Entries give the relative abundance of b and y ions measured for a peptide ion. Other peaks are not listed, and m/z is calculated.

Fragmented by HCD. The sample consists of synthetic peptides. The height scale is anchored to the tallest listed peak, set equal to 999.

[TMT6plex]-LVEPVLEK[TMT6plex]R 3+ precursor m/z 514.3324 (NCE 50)
175.119 659 y1
266.692 200 y2^2
331.213 30 y3^2
343.254 999 b1
387.755 20 y4^2
437.290 10 y5^2
442.323 779 b2
485.816 130 y6^2
532.377 110 y2
571.365 949 b3
661.419 30 y3
668.418 120 b4
767.486 80 b5
774.503 50 y4
873.572 30 y5
880.570 20 b6
970.625 150 y6
1099.667 30 y7
1198.736 20 y8

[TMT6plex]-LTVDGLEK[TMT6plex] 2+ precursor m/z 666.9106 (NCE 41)
343.254 849 b1
376.276 759 y1
444.302 709 b2
505.318 410 y2
543.370 210 b3
618.402 130 y3
675.424 999 y4
715.419 360 b5
790.451 360 y5
828.503 200 b6
889.519 180 y6
957.545 180 b7
990.567 280 y7

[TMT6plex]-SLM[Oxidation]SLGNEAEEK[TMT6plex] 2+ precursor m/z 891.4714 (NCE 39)
317.202 999 b1
376.276 879 y1
430.286 669 b2
505.318 589 y2
577.322 130 b3
634.361 300 y3
664.354 130 b4
705.398 450 y4
777.438 60 b5
834.441 180 y5
948.502 150 b7
1005.505 430 y7
1077.545 30 b8
1118.589 170 y8
1205.621 160 y9

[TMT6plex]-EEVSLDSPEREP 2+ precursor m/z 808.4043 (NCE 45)
116.071 230 y1
359.213 599 b1
401.214 390 y3
488.255 979 b2
530.257 50 y4
587.324 390 b3
627.310 120 y5
674.356 490 b4
714.342 999 y6
787.440 90 b5
902.467 649 b6
989.499 180 b7

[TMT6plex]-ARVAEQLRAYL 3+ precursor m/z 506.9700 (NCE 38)
132.102 454 y1
229.158 636 b2^2
295.165 272 y2
301.207 91 b1
314.211 91 b4^2
378.732 545 b5^2
442.761 999 b6^2
499.303 636 b7^2
522.303 363 y4
635.388 454 y5
763.446 545 y6
892.489 363 y7
963.526 272 y8
1062.594 182 y9

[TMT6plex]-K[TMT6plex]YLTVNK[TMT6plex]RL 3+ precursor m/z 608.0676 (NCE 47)
288.203 353 y2
294.218 792 b1^2
375.749 828 b2^2
432.291 999 b3^2
480.314 207 y6^2
482.815 487 b4^2
532.349 280 b5^2
587.428 901 b1
589.371 402 b6^2
645.461 280 y3
750.491 402 b2
759.504 317 y4
768.000 597 b7^2
858.572 329 y5
863.576 280 b3
959.620 560 y6
964.623 366 b4
1072.704 353 y7
1235.767 451 y8

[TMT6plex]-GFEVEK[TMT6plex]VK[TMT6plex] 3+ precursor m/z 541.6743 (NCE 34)
287.192 330 b1
376.276 799 y1
416.805 829 y3^2
434.260 170 b2
475.344 270 y2
481.326 240 y4^2
530.860 999 y5^2
563.303 500 b3
574.839 509 b6^2
595.381 250 y6^2
624.374 470 b7^2
662.371 160 b4
668.916 340 y7^2
832.602 80 y3
961.645 50 y4

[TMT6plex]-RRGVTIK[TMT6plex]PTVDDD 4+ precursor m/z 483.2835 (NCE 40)
134.045 410 y1
249.072 280 y2
271.690 50 b2^2
400.259 40 b5^2
423.956 999 b7^3
456.306 80 b8^3
456.801 70 b6^2
489.989 440 b9^3
523.012 120 b10^3
561.354 500 b11^3
599.696 150 b12^3
635.430 60 b7^2

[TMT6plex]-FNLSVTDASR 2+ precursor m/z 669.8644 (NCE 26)
175.119 210 y1
262.151 20 y2
333.188 999 y3
377.239 170 b1
448.215 20 y4
491.282 130 b2
549.263 30 y5
604.366 170 b3
648.331 140 y6
691.398 110 b4
735.363 150 y7
790.466 150 b5
848.447 80 y8
891.514 60 b6
962.490 220 y9
1006.541 929 b7
1077.578 110 b8
1164.610 120 b9

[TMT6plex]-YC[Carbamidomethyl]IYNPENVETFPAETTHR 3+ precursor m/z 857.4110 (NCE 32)
175.119 100 y1
312.178 20 y2
393.234 30 b1
406.206 230 y7^2
413.226 40 y3
479.741 50 y8^2
514.273 120 y4
553.264 110 b2
594.786 10 y10^2
643.316 80 y5
644.320 20 y11^2
666.348 330 b3
714.353 90 y6
811.406 949 y7
814.389 40 y14^2
829.412 420 b4
943.455 999 b5
958.474 240 y8
1059.522 270 y9
1169.550 110 b7
1188.564 260 y10
1283.593 50 b8
1287.633 60 y11
1382.661 20 b9
1401.676 70 y12

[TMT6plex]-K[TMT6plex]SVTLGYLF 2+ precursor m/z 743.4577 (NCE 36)
166.086 30 y1
279.170 50 y2
437.792 220 b4^2
494.334 180 b5^2
522.845 999 b6^2
587.428 50 b1
604.376 470 b7^2
660.918 110 b8^2
674.460 30 b2
773.529 50 b3
874.576 70 b4
987.660 50 b5
1044.682 180 b6
1207.745 70 b7

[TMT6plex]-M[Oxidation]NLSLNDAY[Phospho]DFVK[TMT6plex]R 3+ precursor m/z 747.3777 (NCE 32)
175.119 280 y1
266.692 120 y2^2
316.226 70 y3^2
377.206 80 b1
389.760 979 y4^2
447.274 80 y5^2
491.249 60 b2
532.377 20 y2
568.789 50 y6^2
604.307 999 y7^2
661.821 80 y8^2
691.365 80 b4
718.842 120 y9^2
775.384 80 y10^2
778.514 40 y4
804.449 50 b5
818.900 100 y11^2
875.442 30 y12^2
893.541 20 y5
918.492 30 b6
932.464 80 y13^2
1033.519 200 b7
1462.612 40 b10

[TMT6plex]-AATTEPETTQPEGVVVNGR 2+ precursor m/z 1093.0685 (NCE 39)
175.119 150 y1
232.140 90 y2
301.207 819 b1
346.183 120 y3
372.244 719 b2
445.252 100 y4
473.292 549 b3
544.320 140 y5
574.340 450 b4
643.389 40 y6
700.410 519 y7
703.382 999 b5
800.435 50 b6
829.453 40 y8
926.505 440 y9
929.478 170 b7
1030.525 80 b8
1054.564 80 y10
1131.573 60 b9
1155.612 110 y11
1256.659 140 y12
1259.632 130 b10
1385.702 30 y13
1482.755 460 y14
1485.727 30 b12
1611.797 40 y15
1712.845 40 y16
1813.893 20 y17

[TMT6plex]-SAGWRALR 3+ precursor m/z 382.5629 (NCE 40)
175.119 999 y1
258.174 20 y4^2
288.203 200 y2
317.202 410 b1
351.214 40 y5^2
359.240 490 y3
379.725 90 y6^2
388.239 450 b2
394.224 330 b5^2
415.243 100 y7^2
429.743 30 b6^2
445.261 739 b3
631.340 100 b4
758.442 10 y6
787.441 50 b5